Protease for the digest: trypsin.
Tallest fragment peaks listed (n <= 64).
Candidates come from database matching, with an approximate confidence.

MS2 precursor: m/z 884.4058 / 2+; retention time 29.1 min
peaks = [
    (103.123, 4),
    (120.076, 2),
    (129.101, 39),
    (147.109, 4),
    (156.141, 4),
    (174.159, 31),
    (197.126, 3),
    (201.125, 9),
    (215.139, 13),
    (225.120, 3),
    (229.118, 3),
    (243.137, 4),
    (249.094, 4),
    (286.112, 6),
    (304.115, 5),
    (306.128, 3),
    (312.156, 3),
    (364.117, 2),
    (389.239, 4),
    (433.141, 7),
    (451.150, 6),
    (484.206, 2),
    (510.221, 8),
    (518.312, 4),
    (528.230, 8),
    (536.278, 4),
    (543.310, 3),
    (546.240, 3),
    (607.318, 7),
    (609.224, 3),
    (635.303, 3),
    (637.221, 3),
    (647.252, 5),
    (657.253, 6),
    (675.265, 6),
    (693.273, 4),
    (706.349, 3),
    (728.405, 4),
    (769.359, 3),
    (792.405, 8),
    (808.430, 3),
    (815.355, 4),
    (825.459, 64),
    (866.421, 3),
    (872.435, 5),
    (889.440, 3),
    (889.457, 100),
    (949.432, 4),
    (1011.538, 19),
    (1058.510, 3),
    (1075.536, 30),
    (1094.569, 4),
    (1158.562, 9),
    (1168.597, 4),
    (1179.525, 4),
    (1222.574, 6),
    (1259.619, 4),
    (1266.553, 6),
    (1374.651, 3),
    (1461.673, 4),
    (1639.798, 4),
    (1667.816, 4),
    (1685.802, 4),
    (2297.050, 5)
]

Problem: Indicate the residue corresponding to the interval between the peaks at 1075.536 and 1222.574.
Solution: The gap comes to 147.038. The residue that fits is methionine (M) with oxidation, residue mass 147.035.

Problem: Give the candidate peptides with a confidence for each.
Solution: EISDTM[+15.9949]WPGQAM[+15.9949]TLR (almost certain)

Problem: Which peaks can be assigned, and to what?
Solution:
215.14	a2+
225.12	b2-H2O+
243.14	b2+
304.12	SDT internal
312.16	b3-H2O+
364.12	DTM[+15.9949] internal
451.15	SDTM[+15.9949] internal
528.23	b5-H2O+
536.28	y4+
546.24	b5+
607.32	y5+
675.27	b6-H2O+
693.27	b6+
728.41	y7-CH4SO+
792.41	y7+
815.36	b7-CH4SO+
825.46	y8-CH4SO+
872.44	y8-NH3+
889.46	y8+
1011.54	y9-CH4SO+
1058.51	y9-NH3+
1075.54	y9+
1222.57	y10+
1259.62	y11-CH4SO+
1374.65	y12-CH4SO+
1461.67	y13-CH4SO+

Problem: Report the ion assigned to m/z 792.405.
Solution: Peak m/z 792.405 -> y7+: the last 7 residues (GQAMTLR), charge 1+.

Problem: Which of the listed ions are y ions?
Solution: y4, y5, y7, y8, y9 and y10.